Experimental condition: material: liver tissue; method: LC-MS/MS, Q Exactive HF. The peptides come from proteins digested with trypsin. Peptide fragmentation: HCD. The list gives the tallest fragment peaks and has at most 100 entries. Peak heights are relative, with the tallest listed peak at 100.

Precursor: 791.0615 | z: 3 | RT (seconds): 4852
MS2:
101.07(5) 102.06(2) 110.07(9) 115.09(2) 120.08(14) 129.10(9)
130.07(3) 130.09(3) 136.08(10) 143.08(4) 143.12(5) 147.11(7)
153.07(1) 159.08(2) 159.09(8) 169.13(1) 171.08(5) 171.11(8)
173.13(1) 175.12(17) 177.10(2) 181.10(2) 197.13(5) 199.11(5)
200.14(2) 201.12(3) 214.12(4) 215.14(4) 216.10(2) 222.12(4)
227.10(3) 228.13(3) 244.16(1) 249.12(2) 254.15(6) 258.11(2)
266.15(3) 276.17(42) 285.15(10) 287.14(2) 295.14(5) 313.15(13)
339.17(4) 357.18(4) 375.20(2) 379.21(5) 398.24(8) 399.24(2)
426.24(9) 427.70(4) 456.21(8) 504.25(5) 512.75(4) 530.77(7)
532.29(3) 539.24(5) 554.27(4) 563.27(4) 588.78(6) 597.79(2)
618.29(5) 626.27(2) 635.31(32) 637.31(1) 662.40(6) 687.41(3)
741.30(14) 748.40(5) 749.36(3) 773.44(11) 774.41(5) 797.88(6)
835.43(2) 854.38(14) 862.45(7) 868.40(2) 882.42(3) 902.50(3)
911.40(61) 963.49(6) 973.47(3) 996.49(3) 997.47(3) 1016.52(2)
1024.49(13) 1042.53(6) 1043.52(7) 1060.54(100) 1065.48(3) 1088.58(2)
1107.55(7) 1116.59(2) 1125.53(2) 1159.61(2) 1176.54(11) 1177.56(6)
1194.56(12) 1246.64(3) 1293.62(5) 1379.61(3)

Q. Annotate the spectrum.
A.
| m/z | ion |
|---|---|
| 175.12 | y1 |
| 276.17 | y2 |
| 635.31 | y5 |
| 748.40 | y6 |
| 862.45 | y7 |
| 963.49 | y8 |
| 1060.54 | y9 |
| 530.77 | y9^2 |
| 1159.61 | y10 |
| 1246.64 | y11 |
| 143.08 | b1 |
| 379.21 | b3 |
| 539.24 | b4 |
| 626.27 | b5 |
| 741.30 | b6 |
| 854.38 | b7 |
| 427.70 | b7^2 |
| 911.40 | b8 |
| 456.21 | b8^2 |
| 1024.49 | b9 |
| 512.75 | b9^2 |
| 1125.53 | b10 |
| 563.27 | b10^2 |
| 618.29 | y5-NH3 |
| 1042.53 | y9-H2O |
| 1043.52 | y9-NH3 |
| 554.27 | b10-H2O^2 |
| 1194.56 | b11-H2O |
| 597.79 | b11-H2O^2 |
| 1293.62 | b12-H2O |
| 115.09 | a1 |
| 996.49 | a9 |
| 143.12 | int(LG-CO) |
| 169.13 | int(VP-CO) |
| 171.11 | int(LG) |
| 181.10 | int(PT-H2O) |
| 197.13 | int(VP) |
| 199.11 | int(PT) |
| 200.14 | int(NI-CO) |
| 215.14 | int(LT) |
| 216.10 | int(TN) |
| 228.13 | int(NI) |
| 295.14 | int(PTN-H2O) |
| 313.15 | int(PTN) |
| 426.24 | int(PTNI) |
| 110.07 | H immonium |
| 120.08 | F immonium |

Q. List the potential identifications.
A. [Carbamyl]-VVHC[Carbamidomethyl]SDLGLTSVPTNIPFDTR
Estimated confidence: 99%

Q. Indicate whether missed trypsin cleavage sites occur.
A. The peptide contains none.